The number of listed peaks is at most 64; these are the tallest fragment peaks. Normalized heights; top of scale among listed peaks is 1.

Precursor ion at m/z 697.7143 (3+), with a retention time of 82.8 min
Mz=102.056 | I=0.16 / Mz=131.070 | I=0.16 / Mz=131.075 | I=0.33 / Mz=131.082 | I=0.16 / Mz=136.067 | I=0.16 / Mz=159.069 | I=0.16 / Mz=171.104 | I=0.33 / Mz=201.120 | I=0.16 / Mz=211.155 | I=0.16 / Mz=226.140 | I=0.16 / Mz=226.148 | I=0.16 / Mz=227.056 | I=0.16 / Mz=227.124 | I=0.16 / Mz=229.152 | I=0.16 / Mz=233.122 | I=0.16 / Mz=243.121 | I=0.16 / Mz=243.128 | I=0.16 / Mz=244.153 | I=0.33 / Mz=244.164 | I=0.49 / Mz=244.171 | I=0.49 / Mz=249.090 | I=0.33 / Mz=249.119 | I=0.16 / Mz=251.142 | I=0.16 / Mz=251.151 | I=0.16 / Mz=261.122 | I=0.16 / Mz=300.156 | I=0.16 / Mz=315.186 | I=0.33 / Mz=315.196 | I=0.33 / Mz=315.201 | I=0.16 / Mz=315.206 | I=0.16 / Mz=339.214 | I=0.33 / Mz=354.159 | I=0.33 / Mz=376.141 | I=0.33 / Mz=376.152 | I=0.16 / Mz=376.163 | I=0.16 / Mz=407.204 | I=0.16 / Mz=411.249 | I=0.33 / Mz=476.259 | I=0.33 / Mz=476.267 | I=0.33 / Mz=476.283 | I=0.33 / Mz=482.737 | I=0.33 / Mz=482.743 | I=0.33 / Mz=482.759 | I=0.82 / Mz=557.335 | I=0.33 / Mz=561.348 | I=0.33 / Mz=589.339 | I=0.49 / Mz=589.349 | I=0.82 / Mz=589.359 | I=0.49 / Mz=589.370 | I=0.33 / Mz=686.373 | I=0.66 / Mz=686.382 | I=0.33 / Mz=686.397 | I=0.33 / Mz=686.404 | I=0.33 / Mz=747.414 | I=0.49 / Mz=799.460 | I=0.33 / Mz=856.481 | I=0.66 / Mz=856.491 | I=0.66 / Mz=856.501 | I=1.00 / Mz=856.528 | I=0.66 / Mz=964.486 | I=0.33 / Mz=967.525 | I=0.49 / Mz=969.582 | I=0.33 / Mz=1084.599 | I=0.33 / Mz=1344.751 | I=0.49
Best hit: SAPLQHLPYDLGLELEAPK (0.90)
Modified residues: none
Chemical formula: C96H151N23O29
Calculated monoisotopic mass: 2090.1048 Da
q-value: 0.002
Cleavage: one end was not made by the enzyme
Order taken from the database: S1-L7, P8-Y9, D10-L11, L15-E16, P18-K19
Assignments:
102.056 → immonium E
131.082 → a2
244.164 → y2
300.156 → int GLE
315.201 → y3
376.152 → int PYD
476.283 → y9-H2O++
557.335 → y5
589.349 → int PLQHL
686.373 → y6
686.397 → int PLQHLP
747.414 → b7
799.460 → y7
856.481 → y8
964.486 → b18-NH3++
1084.599 → y10

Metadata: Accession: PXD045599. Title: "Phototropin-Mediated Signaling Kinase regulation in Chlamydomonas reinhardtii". Sample origin: Chlamydomonas reinhardtii. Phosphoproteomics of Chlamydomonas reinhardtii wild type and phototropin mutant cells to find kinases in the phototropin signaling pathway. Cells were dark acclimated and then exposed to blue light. The sample was digested using trypsin. The experiment used TripleTOF 5600 as its mass spectrometer.